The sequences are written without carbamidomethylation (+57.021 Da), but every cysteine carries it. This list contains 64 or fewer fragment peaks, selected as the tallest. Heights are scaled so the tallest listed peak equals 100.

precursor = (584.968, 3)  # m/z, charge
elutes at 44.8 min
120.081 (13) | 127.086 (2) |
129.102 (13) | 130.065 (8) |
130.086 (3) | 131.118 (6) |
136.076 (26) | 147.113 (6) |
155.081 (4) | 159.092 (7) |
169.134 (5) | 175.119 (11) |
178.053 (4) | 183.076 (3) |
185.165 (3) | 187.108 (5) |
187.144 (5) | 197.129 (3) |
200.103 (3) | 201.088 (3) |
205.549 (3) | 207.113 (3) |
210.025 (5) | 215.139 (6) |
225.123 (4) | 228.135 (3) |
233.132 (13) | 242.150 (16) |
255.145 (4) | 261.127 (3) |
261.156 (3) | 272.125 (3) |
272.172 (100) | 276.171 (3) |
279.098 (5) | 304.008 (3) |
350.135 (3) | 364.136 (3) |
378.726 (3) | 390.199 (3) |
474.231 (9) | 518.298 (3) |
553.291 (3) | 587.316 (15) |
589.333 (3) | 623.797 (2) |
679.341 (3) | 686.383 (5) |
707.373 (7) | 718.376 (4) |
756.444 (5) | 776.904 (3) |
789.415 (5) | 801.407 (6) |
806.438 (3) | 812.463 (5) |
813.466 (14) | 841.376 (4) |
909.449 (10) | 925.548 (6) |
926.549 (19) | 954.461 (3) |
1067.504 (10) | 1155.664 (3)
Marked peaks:
y1	175.119
y2	272.172
y4	474.231
y5	587.316
y6	686.383
y7	801.407
b2	276.171
b4	518.298
b5	589.333
b6	718.376
b7	789.415
b9	1067.504
y2-NH3	255.145
internal AE-H2O	183.076
internal AE	201.088
internal AEA	272.125
internal YD	279.098
internal AYD	350.135
immonium F	120.081
immonium Y	136.076
ID: FKEIAEAYDVLSDPR (0.99)
Molecular formula: C79H121N19O26
Bond coverage: 11 of 14
From protein: DnaJ homolog subfamily B member 1 (DNAJB1, P25685)
Position in protein: 45-59
Neutral mass: 1751.882 Da

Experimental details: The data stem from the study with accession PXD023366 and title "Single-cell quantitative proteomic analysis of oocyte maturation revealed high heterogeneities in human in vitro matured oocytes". The sample under study is from Homo sapiens. Conditions of this sample: material: oocyte (single cell); time: germinal vesicle stage; treatment: none (immature). The peptides result from digestion with trypsin. Fragment spectra were generated by HCD and measured on Q Exactive HF.